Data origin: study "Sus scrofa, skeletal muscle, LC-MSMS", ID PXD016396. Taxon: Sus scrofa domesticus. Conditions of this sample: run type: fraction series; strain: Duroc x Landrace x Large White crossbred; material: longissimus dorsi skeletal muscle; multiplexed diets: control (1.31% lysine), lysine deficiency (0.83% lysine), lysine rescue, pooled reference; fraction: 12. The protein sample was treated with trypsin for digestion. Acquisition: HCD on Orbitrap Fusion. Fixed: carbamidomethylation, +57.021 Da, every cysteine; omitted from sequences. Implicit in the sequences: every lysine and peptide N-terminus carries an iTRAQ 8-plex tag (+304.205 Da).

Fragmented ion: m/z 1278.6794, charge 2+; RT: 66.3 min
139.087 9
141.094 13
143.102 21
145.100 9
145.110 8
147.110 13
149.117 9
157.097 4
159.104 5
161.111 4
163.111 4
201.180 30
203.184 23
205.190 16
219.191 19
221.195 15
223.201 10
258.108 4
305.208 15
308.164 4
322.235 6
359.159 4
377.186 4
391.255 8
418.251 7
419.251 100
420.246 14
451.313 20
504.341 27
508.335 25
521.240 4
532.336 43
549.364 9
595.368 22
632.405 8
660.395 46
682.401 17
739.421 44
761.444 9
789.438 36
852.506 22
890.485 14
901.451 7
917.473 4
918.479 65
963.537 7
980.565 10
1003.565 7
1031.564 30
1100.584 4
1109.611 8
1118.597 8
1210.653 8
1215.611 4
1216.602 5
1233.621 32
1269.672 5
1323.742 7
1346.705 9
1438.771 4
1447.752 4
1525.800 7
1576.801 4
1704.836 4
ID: NLQEEISDLTEQLGSSGK
Confidence: almost certain, 99%
Modified residues: only the fixed ones
Calculated mass: 2555.3540 Da
Order not fixed by the main ion series: none
Matched peaks:
258.108,int(QE)
391.255,a1+
419.251,b1+
451.313,y1+
504.341,a2+
508.335,y2+
532.336,b2+
595.368,y3+
632.405,a3+
660.395,b3+
682.401,y4+
739.421,y5+
761.444,a4+
789.438,b4+
852.506,y6+
890.485,a5+
901.451,b5-NH3+
918.479,b5+
963.537,y7-NH3+
980.565,y7+
1003.565,a6+
1031.564,b6+
1100.584,b7-H2O+
1109.611,y8+
1118.597,b7+
1210.653,y9+
1215.611,b8-H2O+
1216.602,b8-NH3+
1233.621,b8+
1269.672,precursor-H2O++
1323.742,y10+
1346.705,b9+
1438.771,y11+
1447.752,b10+
1525.800,y12+
1576.801,b11+